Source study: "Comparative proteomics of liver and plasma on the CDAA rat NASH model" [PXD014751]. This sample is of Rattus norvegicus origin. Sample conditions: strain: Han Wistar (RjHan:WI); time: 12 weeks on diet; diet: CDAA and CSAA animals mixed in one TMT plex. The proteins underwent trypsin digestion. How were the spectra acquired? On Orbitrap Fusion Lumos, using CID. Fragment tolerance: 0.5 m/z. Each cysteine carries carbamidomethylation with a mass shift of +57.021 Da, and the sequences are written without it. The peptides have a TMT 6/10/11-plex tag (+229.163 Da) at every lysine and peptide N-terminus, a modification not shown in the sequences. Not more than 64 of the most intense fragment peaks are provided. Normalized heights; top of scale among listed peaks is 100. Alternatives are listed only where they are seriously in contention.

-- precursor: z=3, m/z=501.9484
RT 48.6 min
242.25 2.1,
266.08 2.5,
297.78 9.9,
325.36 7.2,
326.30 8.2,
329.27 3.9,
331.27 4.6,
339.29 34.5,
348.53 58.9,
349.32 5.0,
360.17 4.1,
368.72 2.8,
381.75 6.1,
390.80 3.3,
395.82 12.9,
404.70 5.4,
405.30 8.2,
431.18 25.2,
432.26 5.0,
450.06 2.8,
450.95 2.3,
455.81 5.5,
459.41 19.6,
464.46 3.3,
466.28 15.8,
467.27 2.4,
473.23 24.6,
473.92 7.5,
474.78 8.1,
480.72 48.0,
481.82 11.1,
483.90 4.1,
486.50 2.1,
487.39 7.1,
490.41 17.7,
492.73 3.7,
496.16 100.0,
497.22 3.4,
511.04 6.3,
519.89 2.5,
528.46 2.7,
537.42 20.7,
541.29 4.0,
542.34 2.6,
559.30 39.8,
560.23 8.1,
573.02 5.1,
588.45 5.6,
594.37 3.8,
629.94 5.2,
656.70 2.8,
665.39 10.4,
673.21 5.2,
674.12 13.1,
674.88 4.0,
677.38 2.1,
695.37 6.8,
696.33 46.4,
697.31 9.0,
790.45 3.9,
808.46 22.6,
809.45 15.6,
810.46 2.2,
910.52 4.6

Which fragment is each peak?
y3 +NAR 360.17, y4 +A 431.18, y5 +Q 559.30, y6 +H 696.33, y8 +TL 910.52, y8^2 455.81, y9^2 +Q 519.89, y10^2 +H 588.45, b1 +V 329.27, b2 +H 466.28, b3 +Q 594.37, b3^2 297.78, b4 +T 695.37, b5 +L 808.46, b5^2 404.70, b6^2 +H 473.23, b7^2 +Q 537.42, b9^2 +AN 629.94, b10^2 +A 665.39, b4-H2O 677.38, b5-H2O 790.45, b5-H2O^2 395.82, y6^2 or b4^2 348.53, p-H2O^3 496.16, y4+i 432.26, b2+i 467.27, y5+i 560.23, y6+i 697.31

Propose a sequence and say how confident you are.
VHQTLHQANAR 99%

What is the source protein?
Cytoplasmic dynein 1 heavy chain 1 (Dync1h1, P38650), residues 3148 to 3158; the same sequence is also encoded elsewhere (other genes: 1).

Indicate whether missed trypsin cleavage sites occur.
None present.